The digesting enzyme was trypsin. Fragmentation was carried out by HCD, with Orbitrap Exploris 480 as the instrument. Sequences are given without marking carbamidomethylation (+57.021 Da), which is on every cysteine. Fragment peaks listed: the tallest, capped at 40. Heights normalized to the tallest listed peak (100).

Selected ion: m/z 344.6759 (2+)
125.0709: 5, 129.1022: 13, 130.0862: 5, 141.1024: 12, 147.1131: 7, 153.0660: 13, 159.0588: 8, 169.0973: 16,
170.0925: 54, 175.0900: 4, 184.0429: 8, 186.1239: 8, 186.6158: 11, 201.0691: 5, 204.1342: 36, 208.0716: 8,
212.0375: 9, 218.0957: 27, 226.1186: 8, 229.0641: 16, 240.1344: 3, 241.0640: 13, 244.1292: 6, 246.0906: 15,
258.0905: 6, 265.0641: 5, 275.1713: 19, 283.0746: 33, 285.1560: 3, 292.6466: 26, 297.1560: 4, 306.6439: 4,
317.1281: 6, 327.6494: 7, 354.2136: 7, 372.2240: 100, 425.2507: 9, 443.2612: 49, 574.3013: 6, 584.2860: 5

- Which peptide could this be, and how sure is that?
  NMAPAGK (very strong)

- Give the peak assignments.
  m/z 147.1131: y1
m/z 204.1342: y2
m/z 275.1713: y3
m/z 372.2240: y4
m/z 186.6158: y4^2
m/z 443.2612: y5
m/z 574.3013: y6
m/z 246.0906: b2
m/z 317.1281: b3
m/z 129.1022: y1-H2O
m/z 130.0862: y1-NH3
m/z 186.1239: y2-H2O
m/z 354.2136: y4-H2O
m/z 229.0641: b2-NH3
m/z 218.0957: a2
m/z 141.1024: internal AP-CO
m/z 169.0973: internal AP
m/z 226.1186: internal PAG
m/z 240.1344: internal APA
m/z 297.1560: internal APAG